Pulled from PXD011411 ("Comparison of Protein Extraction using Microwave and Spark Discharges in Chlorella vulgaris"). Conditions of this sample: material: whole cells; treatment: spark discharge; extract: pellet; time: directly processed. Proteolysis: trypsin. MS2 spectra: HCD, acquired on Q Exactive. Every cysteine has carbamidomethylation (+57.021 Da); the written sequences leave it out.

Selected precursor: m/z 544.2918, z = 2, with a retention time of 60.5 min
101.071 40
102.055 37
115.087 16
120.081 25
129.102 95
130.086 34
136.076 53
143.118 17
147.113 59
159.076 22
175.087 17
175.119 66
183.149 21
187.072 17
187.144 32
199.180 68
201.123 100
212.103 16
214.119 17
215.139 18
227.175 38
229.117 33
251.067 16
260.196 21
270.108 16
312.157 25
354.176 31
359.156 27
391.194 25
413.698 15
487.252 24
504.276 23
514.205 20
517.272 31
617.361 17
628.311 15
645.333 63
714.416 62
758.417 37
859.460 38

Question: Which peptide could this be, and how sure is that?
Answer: DLTLQEVNR (confidence 0.99)

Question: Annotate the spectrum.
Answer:
175.119  y1
517.272  y4
645.333  y5
758.417  y6
859.460  y7
229.117  b2
628.311  y5-NH3
312.157  b3-H2O
201.123  a2
101.071  Imm-Q
102.055  Imm-E